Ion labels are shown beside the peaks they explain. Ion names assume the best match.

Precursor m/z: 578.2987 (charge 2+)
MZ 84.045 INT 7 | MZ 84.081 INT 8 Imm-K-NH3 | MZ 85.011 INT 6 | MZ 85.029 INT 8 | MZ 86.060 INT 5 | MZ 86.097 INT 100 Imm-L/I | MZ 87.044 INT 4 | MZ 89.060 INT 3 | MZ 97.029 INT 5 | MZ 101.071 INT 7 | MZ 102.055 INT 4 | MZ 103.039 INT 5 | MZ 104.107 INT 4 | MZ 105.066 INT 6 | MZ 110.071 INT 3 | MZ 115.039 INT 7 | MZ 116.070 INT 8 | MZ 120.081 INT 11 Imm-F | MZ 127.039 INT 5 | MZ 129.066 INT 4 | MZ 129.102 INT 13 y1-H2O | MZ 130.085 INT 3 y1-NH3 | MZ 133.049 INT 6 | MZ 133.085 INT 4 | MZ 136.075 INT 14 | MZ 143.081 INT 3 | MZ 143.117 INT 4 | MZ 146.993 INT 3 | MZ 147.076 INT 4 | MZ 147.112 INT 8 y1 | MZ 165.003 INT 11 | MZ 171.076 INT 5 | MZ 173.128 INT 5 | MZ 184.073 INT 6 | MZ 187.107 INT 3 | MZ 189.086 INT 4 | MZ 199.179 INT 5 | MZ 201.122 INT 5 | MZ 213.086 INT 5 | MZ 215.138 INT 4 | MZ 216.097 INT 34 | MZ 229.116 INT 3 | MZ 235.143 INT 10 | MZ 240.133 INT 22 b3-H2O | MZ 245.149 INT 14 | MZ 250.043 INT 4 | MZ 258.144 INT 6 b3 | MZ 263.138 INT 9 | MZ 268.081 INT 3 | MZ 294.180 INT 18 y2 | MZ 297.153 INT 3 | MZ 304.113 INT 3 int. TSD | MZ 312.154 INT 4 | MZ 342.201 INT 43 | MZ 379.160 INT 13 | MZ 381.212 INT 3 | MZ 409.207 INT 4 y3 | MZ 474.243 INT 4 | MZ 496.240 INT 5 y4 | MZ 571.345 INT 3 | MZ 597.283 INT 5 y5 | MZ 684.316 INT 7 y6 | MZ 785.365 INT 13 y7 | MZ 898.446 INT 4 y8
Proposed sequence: GSIITSTSDFK 0.99
PTMs: none | Formula: C50H82N12O19 | Precursor mass error: +0.8 ppm | Matched intensity: 41% | Bond coverage: 8 of 10 | Observed mass: 1154.583 Da | Termini: one end was not made by the enzyme | Order taken from the database: G1-I3

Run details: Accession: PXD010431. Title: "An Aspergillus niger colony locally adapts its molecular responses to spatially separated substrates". organism=Aspergillus niger. Recorded for this sample: extract: tryptic peptides. The peptides come from proteins digested with trypsin. MS instrument: Q Exactive.